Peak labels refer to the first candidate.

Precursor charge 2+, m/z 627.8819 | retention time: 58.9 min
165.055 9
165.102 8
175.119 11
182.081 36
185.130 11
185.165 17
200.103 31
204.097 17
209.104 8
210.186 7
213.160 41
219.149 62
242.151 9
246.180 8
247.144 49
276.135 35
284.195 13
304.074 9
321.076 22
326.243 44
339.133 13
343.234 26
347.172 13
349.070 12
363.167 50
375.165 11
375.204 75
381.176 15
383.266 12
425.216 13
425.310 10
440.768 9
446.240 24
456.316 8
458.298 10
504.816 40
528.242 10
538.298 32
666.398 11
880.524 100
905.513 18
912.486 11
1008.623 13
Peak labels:
mz,ion
246.180,y(2)
343.234,y(3)
456.316,y(4)
880.524,y(8)
440.768,y(8)²⁺
1008.623,y(9)
504.816,y(9)²⁺
247.144,b(2)
219.149,a(2)
425.216,int(PQAQ)
538.298,int(PQAQI)
Peptide call: FVKPQAQIPVK
ID confidence: firm
Mods: none | Calculated monoisotopic mass: 1253.7496 Da | Error: -0.3 ppm | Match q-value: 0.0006 | Protein: Iron-sulfur cluster carrier protein (mrp, O66946) | Residues: 74-84

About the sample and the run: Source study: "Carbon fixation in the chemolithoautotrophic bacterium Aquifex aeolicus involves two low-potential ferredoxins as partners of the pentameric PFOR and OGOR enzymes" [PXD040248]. Biological source: Aquifex aeolicus. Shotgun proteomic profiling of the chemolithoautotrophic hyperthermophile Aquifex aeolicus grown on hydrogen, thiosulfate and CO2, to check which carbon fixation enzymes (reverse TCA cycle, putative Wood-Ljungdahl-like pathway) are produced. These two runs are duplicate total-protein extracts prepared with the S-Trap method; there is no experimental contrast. The sample: strain: VF5; material: cells; medium: SME mineral medium with thiosulfate under H2/CO2; time: late exponential phase; extract: total protein extract (5% SDS), S-Trap digestion. Digestion protease: trypsin. The measurements used Q Exactive as the mass spectrometer and HCD for fragmentation.